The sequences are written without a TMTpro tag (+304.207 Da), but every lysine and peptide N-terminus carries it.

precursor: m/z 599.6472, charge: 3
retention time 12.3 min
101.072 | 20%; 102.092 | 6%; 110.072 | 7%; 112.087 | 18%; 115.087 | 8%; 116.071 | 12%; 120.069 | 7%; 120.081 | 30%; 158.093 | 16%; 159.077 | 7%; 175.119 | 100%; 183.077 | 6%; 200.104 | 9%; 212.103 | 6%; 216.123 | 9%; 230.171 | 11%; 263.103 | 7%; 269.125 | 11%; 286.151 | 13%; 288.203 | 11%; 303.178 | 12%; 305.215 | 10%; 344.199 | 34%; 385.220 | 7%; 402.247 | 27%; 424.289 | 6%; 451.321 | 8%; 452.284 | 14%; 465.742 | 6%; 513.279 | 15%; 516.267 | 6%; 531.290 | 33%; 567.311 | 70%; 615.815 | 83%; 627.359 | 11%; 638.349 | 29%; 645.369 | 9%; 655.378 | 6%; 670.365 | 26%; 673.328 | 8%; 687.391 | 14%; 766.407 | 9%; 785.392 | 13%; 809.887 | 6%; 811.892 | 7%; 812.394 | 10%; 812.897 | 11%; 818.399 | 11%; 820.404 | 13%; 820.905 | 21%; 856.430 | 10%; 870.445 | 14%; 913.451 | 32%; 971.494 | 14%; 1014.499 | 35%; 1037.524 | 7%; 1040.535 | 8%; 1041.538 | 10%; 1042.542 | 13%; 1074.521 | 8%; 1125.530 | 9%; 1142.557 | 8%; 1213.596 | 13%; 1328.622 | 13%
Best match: FDAQTGADREVQR
Conf.: secure
Mods: only the fixed ones
Chemical formula: C69[13C]7H122N22[15N]2O26
Theoretical neutral mass: 1795.9138 Da
Backbone bonds with an ion: 10 of 12
Taxon: Mus musculus
Precursor neutral mass: 1795.920 Da
Residues the ladder does not order: G6-D8
What each peak is: y1 +R (175.119), y2 +Q (303.178), y3 +V (402.247), y4 +E (531.290), y5 +R (687.391), y5^2 (344.199), y8^2 +GAD (465.742), y9^2 +T (516.267), y11^2 +AQ (615.815), y12^2 +D (673.328), b1 +F (452.284), b2 +D (567.311), b3 +A (638.349), b4 +Q (766.407), y1-NH3 (158.093), y2-NH3 (286.151), y3-NH3 (385.220), y4-H2O (513.279), y5-NH3 (670.365), y6-NH3 (785.392), y7-NH3 (856.430), y8-NH3 (913.451), y9-NH3 (1014.499), y10-NH3 (1142.557), y11-NH3 (1213.596), y12-NH3 (1328.622), a1 (424.289), internal TG (159.077), internal AQ (200.104), Imm-Q (101.072), Imm-R-NH3 (112.087), Imm-F (120.081), intact tag (305.215)

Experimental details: Sample species: Mus musculus. The sample: run type: fraction series; material: liver; fraction: 22. Proteolytic enzyme: trypsin. Instrument: Orbitrap Exploris 480 (fragmentation by HCD).